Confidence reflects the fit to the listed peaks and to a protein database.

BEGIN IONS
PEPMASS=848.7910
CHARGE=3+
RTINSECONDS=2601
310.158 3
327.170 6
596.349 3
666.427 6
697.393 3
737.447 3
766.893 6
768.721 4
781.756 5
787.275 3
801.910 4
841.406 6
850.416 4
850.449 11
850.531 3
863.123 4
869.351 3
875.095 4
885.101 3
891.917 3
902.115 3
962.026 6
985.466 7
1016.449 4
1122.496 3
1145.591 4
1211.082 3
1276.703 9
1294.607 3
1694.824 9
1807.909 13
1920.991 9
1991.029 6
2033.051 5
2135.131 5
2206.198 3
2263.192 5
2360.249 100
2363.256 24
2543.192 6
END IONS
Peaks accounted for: 737.45 is b8 | 850.53 is b9 | 985.47 is y8 | 1694.82 is y15 | 1807.91 is y16 | 1920.99 is y17 | 2135.13 is y19 | 2206.20 is y20 | 2263.19 is y21 | 2360.25 is y22
Shortlist:
1. AIPGATLILYPGVGHVPMEQIPDR: very likely, 90%
Modified residues: none; Mass error: -2.3 ppm; Cleavages seen: 8 of 23; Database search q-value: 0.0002; Species: Caulobacter vibrioides; Observed mass: 2543.351 Da; Stretches of unproven order: A1-I2, T6-L7, Y10-V16, P17-R24

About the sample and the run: Source organism: Caulobacter vibrioides NA1000. Sample details: strain: NA1000; material: whole cells. The peptides result from digestion with trypsin. The mass spectrometer used for acquisition was timsTOF Pro.